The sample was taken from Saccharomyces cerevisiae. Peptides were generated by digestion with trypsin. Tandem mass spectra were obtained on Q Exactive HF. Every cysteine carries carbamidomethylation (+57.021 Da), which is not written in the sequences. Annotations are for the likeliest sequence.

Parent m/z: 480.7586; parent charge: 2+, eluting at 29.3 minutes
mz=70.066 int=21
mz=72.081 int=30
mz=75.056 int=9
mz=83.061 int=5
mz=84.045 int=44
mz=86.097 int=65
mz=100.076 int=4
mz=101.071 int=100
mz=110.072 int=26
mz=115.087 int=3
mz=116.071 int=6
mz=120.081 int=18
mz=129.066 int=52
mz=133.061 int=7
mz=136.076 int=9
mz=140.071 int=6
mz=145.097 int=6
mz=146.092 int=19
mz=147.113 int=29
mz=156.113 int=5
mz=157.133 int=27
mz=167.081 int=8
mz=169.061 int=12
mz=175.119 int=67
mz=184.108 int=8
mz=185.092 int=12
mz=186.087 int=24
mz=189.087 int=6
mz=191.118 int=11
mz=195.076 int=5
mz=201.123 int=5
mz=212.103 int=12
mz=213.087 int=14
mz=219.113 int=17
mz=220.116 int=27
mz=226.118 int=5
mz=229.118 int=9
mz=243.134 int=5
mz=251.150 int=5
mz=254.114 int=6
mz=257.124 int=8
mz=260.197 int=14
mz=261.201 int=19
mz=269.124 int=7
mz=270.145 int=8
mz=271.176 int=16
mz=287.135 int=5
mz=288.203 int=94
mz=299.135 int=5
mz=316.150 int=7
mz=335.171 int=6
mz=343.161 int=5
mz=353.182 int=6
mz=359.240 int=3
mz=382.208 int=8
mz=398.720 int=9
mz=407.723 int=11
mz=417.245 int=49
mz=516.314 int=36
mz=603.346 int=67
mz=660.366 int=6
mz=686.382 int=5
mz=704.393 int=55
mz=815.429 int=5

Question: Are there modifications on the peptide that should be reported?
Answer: No, none to report.

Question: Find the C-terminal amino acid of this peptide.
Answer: The residue is arginine (R).

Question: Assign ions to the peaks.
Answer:
* 175.119 = y1
* 288.203 = y2
* 417.245 = y3
* 516.314 = y4
* 603.346 = y5
* 704.393 = y6
* 129.066 = b2
* 257.124 = b3
* 271.176 = y2-17
* 686.382 = y6-18
* 815.429 = y7-17
* 407.723 = y7-18(2+)
* 101.071 = a2
* 186.087 = GQ internal
* 189.087 = TS internal
* 201.123 = VE-28 internal
* 229.118 = VE internal
* 243.134 = EI internal
* 269.124 = GQT-18 internal
* 287.135 = GQT internal
* 316.150 = SVE internal
* 72.081 = V immonium
* 84.045 = E-18 immonium
* 86.097 = L/I immonium

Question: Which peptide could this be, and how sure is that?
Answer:
1) AGQTSVEIR, confident, 99%